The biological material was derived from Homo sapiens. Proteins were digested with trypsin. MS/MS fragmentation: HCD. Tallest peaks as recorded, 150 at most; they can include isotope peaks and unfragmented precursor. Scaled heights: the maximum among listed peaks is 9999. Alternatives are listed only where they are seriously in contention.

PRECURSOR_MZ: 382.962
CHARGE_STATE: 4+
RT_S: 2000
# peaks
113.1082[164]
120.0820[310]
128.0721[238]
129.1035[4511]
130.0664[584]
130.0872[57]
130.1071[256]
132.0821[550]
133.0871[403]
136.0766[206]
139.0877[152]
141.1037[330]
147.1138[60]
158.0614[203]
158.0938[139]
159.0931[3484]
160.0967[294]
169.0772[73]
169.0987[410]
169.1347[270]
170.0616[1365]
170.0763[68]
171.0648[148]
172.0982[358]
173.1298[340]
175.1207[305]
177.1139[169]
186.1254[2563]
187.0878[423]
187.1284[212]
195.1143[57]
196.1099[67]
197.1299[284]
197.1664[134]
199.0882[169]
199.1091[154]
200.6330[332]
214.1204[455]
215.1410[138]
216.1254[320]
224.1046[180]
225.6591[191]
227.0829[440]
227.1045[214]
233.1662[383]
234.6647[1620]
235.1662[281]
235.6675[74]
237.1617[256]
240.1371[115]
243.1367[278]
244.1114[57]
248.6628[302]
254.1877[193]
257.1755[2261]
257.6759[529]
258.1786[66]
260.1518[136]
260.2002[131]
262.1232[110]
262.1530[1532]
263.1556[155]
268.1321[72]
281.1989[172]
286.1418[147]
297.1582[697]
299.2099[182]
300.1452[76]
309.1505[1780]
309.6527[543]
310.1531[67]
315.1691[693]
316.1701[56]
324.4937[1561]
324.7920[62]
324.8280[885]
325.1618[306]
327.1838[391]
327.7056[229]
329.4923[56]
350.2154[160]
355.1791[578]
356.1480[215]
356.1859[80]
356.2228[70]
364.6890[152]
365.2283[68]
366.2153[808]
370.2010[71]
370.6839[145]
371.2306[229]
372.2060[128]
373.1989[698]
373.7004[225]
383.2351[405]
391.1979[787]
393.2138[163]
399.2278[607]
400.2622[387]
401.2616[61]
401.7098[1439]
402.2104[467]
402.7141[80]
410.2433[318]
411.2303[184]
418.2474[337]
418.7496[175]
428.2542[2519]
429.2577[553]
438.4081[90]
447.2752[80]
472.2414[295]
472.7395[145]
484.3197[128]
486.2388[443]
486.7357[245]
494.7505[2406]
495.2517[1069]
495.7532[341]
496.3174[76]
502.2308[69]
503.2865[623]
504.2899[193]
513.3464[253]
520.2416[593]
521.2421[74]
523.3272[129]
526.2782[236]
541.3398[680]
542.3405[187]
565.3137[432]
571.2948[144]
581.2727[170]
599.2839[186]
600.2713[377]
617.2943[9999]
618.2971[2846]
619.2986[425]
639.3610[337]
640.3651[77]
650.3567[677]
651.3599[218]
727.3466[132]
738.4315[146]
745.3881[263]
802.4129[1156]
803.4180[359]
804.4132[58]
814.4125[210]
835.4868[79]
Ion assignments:
mz,ion
617.2943,y5
159.0931,imm. W
618.2971,y5 13C
186.1254,b2
428.2542,b4
494.7505,y8^2
309.1505,y5^2
262.1530,y2
401.7098,y7^2
802.4129,y7
495.2517,y8^2 13C
391.1979,y3
373.1989,y6^2
297.1582,b3-18
315.1691,b3
541.3398,b5
520.2416,y4
429.2577,b4 13C
309.6527,y5^2 13C
402.2104,y7^2 13C
486.2388,y8-17^2
619.2986,y5 13C2
169.0987,b2-17
400.2622,a4
600.2713,y5-17
803.4180,y7 13C
495.7532,y8^2 13C2
410.2433,b4-18
175.1207,y1
160.0967,imm. W 13C
243.1367,internal EL
745.3881,y6
513.3464,a5
486.7357,y8-17^2 13C
371.2306,internal KEL
373.7004,y6^2 13C
356.1480,internal PEE
227.1045,internal PE
187.1284,b2 13C
542.3405,b5 13C
599.2839,y5-18
411.2303,b4-17
263.1556,y2 13C
199.1091,internal PE-28
364.6890,y6-17^2
158.0938,y1-17
215.1410,internal EL-28
523.3272,b5-18
484.3197,internal KELL
372.2060,internal WGK
402.7141,y7^2 13C2
300.1452,y5-18^2
521.2421,y4 13C
356.2228,internal ELL
502.2308,y4-18
310.1531,y5^2 13C2
401.2616,a4 13C
244.1114,internal WG
316.1701,b3 13C
First choice: GKELLWGKPEESR
Certainty: very strong
Lower-ranked matches: nothing close
Modifications: none
Source protein: Thyroid peroxidase (TPO, P07202)
Taxon: Homo sapiens
Stretches of unproven order: G1-K2